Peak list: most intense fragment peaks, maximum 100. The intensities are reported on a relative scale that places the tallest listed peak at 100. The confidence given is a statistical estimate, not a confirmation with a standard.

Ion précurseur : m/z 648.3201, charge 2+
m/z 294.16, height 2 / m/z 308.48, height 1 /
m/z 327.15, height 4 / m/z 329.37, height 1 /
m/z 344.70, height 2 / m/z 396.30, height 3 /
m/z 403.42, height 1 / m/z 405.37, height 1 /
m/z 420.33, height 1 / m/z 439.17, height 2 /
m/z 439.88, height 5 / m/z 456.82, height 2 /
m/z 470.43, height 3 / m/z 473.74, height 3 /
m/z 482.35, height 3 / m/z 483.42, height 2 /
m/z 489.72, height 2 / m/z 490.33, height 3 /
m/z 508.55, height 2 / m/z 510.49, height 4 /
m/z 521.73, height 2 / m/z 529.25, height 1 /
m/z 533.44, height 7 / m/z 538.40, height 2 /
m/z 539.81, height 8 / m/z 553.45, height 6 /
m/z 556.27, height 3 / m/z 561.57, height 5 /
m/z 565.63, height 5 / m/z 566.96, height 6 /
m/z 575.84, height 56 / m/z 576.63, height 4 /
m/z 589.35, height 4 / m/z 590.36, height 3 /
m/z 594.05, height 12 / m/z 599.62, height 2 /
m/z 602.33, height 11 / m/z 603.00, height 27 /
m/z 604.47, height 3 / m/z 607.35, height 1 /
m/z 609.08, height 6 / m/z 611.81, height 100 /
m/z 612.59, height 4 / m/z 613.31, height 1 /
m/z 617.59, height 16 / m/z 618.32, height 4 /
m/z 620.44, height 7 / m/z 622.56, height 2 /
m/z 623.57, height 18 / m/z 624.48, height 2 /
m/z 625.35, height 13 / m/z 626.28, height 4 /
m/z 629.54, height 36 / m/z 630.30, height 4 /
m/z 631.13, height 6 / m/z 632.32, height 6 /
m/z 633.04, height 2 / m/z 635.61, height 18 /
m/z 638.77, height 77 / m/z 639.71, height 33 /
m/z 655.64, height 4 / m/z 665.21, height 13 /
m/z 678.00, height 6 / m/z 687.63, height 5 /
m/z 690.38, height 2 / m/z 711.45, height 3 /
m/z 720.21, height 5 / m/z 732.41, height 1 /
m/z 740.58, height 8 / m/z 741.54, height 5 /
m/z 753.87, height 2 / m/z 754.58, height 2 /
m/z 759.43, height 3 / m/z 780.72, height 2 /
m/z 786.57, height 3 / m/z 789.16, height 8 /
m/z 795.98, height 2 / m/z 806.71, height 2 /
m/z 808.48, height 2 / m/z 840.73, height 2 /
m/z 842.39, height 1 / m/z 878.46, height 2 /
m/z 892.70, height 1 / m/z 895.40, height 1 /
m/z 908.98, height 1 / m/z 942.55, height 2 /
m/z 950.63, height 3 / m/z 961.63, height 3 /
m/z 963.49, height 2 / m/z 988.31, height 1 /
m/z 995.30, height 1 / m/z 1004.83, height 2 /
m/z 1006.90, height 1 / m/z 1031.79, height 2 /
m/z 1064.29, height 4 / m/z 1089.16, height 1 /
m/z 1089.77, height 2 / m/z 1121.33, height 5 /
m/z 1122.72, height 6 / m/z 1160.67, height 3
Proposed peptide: TETSHHLSLDR
Match confidence: highly likely
Chemical formula: C53H86N18O20; Explained intensity: 3%; Bonds covered: 2 of 10; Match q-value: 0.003; Source protein: Arf-GAP with SH3 domain, ANK repeat and PH domain-containing protein 1 (Asap1, Q9QWY8); Neutral mass: 1294.626 Da; Residues the ladder does not order: T1-H5, H6-L7, S8-R11
Fragment annotation:
- y(4), 490.33
- b(5), 556.27
- a(6), 665.21

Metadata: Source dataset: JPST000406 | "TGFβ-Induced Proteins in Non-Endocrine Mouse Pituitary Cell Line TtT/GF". The sample originates from Mus musculus. The study asks which proteins are induced by TGFβ in the mouse pituitary cell line TtT/GF, which has folliculostellate and pericyte-like properties. SILAC was used: vehicle-treated cells in light medium were mixed with heavy-labelled cells treated with TGFβ or with the TGFβ receptor I inhibitor SB431542, in three experiments, with fractionated samples measured twice. Sample conditions: strain: TtT/GF; material: cultured cells; silac mix: vehicle (light) and SB431542 TGFβ receptor I inhibitor (heavy); fraction: fraction 12. Protease for the digest: trypsin. Tandem mass spectra were obtained on LTQ Orbitrap. Fragment tolerance: 0.5 m/z.